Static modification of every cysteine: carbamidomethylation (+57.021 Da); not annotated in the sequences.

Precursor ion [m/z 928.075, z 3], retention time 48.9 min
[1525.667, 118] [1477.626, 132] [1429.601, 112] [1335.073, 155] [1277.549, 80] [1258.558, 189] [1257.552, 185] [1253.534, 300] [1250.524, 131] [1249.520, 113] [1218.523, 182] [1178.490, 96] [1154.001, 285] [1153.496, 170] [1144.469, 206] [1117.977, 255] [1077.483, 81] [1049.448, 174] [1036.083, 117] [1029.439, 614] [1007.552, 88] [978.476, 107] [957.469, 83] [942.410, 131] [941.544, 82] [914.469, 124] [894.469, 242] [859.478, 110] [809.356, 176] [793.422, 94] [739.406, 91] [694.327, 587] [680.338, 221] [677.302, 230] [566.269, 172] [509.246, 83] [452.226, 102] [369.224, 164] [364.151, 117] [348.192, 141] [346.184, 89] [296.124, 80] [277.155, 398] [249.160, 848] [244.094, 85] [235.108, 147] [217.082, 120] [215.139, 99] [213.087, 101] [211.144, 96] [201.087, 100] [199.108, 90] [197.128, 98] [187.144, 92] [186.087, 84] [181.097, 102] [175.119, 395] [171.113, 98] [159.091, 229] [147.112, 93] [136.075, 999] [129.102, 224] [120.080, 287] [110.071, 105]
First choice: IYAEAGWNRYEGDLDGYDQGYGNR (confidence 0.99)
Calculated monoisotopic mass: 2781.2055 Da
Share of listed intensity explained: 60%
Backbone bonds with an ion: 15 of 23
Precursor neutral mass: 2781.203 Da
Order not fixed by the main ion series: G6-E11, G12-D13, G16-Y17, G22-N23
Peak annotations:
y1 +R 175.12
y3 +GN 346.18
y4 +Y 509.25
y5 +G 566.27
y6 +Q 694.33
y7 +D 809.36
y9 +GY 1029.44
y10 +D 1144.47
y11 +L 1257.55
y13 +GD 1429.60
y19(2+) 1117.98
y20(2+) +A 1153.50
y22(2+) +AE 1253.53
y23(2+) +Y 1335.07
b2 +IY 277.16
b3 +A 348.19
b13 1525.67
a2 249.16
int. AE 201.09
int. YA 235.11
int. DQ 244.09
int. YAE 364.15
Imm-Y 136.08
Imm-W 159.09
y20(2+) 13C 1154.00
y11 13C 1258.56
Likely also present: ANPNHTGKEEYNYFM[+15.9949]AVCFQASELTILDYNR, charge 4, m/z 928.67; its peaks: b2 186.09, y3 452.23, y5 680.34, y6 793.42, y7 894.47, y8 1007.55

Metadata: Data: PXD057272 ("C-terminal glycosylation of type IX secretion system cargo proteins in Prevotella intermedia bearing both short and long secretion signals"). Material from Prevotella intermedia ATCC 25611 = DSM 20706 was analysed. Experimental condition: strain: ATCC 25611; medium: brain-heart infusion and tryptic soy broth with hemin, vitamin K and cysteine; time: 24 h growth. Protein digestion was performed with trypsin. The peptides were measured on Orbitrap Fusion Lumos.